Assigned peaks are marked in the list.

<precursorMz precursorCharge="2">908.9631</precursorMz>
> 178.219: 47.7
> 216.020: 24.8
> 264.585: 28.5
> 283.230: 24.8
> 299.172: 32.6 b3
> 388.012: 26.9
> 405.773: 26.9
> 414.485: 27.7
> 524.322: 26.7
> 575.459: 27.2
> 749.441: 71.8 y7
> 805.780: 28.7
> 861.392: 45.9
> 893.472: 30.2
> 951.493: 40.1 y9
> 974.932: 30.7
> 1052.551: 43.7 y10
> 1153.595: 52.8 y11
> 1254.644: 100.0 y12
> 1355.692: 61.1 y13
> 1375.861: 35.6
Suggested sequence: IANYTTTTSDHGPVIAR
Confidence: very likely
Mods: none
Formula: C78H125N23O27
Share of listed intensity explained: 48%
Bond coverage: 7 of 16
Organism: Flavobacterium johnsoniae
Residues the ladder does not order: I1-N3, S9-D10, H11-R17

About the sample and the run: The sample was sourced from Flavobacterium johnsoniae UW101. Cleaved with trypsin. Instrument: Orbitrap Fusion Lumos.